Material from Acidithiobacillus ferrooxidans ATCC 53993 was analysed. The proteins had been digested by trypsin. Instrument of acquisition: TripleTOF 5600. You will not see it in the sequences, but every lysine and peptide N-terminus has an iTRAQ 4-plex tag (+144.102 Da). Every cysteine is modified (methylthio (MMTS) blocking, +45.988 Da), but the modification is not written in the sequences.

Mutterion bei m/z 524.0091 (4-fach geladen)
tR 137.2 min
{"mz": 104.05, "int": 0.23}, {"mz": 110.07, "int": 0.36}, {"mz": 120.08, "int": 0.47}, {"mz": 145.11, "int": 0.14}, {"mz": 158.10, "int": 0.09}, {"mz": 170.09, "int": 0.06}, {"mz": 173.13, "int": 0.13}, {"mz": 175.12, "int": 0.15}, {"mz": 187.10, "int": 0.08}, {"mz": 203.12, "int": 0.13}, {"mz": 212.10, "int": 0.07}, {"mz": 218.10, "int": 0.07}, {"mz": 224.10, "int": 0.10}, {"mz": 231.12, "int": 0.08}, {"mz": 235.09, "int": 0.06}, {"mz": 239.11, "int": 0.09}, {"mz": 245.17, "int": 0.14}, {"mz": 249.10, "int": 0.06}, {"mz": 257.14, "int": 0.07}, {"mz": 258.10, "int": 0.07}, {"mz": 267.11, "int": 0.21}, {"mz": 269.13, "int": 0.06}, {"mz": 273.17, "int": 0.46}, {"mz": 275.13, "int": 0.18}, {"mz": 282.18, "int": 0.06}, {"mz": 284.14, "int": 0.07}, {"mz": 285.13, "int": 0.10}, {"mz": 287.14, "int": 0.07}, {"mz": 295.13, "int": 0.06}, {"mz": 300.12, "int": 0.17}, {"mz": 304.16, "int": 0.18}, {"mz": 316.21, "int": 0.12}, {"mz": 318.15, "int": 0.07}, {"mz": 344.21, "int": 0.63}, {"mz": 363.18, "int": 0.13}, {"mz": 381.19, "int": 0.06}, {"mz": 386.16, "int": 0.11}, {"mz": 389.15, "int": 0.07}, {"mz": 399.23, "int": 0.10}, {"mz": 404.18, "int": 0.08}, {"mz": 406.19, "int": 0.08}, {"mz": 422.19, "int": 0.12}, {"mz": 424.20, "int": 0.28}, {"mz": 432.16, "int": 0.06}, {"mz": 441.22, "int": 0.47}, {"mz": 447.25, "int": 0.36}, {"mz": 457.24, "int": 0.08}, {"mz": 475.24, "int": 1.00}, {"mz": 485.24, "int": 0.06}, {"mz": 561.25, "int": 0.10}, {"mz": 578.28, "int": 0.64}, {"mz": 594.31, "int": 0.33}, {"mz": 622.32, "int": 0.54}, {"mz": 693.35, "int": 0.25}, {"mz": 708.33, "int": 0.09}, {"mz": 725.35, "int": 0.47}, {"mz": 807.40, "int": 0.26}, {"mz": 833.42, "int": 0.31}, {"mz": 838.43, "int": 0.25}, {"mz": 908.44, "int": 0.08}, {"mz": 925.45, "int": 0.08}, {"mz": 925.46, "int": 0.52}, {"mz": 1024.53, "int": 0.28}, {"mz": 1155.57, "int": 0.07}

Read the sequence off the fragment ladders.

From precursor m/z 524.0091 and charge 4+, the neutral mass comes to 2092.007 Da.

y ions, from the C-terminus, starting at water plus a proton (19.018):
y1 175.12: +156.10 = R
y2 304.16: +129.04 = E
y3 441.22: +137.06 = H
y4 578.28: +137.06 = H
y5 725.35: +147.07 = F
y6 838.43: +113.08 = L/I
y7 925.46: +87.03 = S
y8 1024.53: +99.07 = V
y9 1155.57: +131.04 = M
Remaining mass between the last y ion and MH+: 937.44 = a gap (residues unknown)

b series, reading in from the N-terminus, initial value a proton (1.007):
b1 273.17: +272.16 = Q with the terminal +144.10
b2 344.21: +71.04 = A
b3 475.24: +131.03 = M
b4 622.32: +147.08 = F
b5 693.35: +71.03 = A
b6 807.40: +114.05 = N

From b 807.40, y 1155.57 and the neutral mass: 131.05 = M

With a calculated mass of 2091.993 Da, QAMFANMMVSLFHHER is the matched peptide. Note that the steps do not separate L from I.

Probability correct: 0.99
Fragment annotation:
mz,ion
104.05,Imm-M
110.07,Imm-H
120.08,Imm-F
145.11,intact tag
175.12,y_1
239.11,int(HE-CO)
245.17,a_1
249.10,int(HE-H2O)
267.11,int(HE)
273.17,b_1
275.13,int(HH)
285.13,int(FH)
304.16,y_2
316.21,a_2
344.21,b_2
363.18,y_5(2+)
424.20,y_3-NH3
441.22,y_3
447.25,a_3
475.24,b_3
578.28,y_4
622.32,b_4
693.35,b_5
708.33,y_5-NH3
725.35,y_5
807.40,b_6
838.43,y_6
908.44,y_7-NH3
925.46,y_7
1024.53,y_8
1155.57,y_9